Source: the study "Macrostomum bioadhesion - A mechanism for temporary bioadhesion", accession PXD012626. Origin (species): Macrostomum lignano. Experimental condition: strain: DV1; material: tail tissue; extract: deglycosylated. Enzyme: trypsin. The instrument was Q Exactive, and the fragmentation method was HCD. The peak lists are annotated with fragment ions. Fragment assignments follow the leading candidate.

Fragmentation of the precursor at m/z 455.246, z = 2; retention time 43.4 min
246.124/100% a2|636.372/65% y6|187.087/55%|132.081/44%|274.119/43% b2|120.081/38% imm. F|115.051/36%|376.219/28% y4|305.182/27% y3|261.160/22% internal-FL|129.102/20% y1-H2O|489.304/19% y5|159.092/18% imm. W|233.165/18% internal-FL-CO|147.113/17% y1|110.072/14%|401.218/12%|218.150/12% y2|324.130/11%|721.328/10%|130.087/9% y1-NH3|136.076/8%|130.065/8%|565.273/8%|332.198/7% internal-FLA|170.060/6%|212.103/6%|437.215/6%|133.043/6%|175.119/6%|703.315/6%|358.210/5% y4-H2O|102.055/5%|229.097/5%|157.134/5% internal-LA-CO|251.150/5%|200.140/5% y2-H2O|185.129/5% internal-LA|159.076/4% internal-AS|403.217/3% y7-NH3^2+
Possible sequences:
1) SWFLASAK 99%
Monoisotopic mass: 908.4756 Da | Intensity explained: 65% | Bond coverage: 6 of 7 | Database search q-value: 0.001 | Measured neutral mass: 908.477 Da | Order not shown by the fragments: S1-W2